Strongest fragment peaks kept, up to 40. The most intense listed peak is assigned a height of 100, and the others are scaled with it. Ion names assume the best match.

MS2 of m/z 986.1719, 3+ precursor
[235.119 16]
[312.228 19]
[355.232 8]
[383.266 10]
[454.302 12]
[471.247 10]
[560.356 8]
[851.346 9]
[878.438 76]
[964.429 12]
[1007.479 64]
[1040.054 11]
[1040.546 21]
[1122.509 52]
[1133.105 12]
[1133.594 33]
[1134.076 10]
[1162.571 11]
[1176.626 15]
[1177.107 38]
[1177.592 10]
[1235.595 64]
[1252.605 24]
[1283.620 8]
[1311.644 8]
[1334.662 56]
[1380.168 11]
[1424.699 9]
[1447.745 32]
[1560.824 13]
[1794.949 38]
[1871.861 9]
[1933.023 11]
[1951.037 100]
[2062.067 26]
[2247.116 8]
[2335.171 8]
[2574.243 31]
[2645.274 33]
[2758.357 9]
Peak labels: y7 = 878.44, y8 = 1007.48, y9 = 1122.51, y10 = 1235.60, y11 = 1334.66, y12 = 1447.75, y13 = 1560.82, y15 = 1794.95, y16 = 1951.04, y18(2+) = 1133.11, y19(2+) = 1176.63, y21 = 2574.24, y22 = 2645.27, y23 = 2758.36, b3 = 312.23, b4 = 383.27, b5 = 454.30, b10 = 1162.57, b18(2+) = 1040.05, y19-17 = 2335.17, b17-17 = 1933.02, b18-17 = 2062.07, int PH = 235.12, int WQR = 471.25, int PHLIV = 560.36
Best hit: VVLAAC[+47.9847]SWQRPHLIVLDEPTNYLDR (confidence 90%)
PTMs: trioxidation on C6; Molecular formula: C131H206N36O40S; Calculated mass: 2955.4913 Da; Error: +0.9 ppm; Intensity explained: 77%; Bonds covered: 15 of 24; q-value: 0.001; From protein: Elongation factor 3 (SMACR_03040, A0A8S8ZNZ7); Protein positions: 917-941; Neutral mass: 2955.494 Da; Order not shown by the fragments: W8-Q9, P11-H12, P19-R25

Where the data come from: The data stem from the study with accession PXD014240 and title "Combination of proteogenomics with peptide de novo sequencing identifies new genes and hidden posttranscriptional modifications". The sample was taken from Sordaria macrospora. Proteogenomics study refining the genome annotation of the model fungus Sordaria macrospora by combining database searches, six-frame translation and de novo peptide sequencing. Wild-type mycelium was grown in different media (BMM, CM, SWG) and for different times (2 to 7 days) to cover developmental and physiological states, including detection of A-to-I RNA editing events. The peptides result from digestion with trypsin.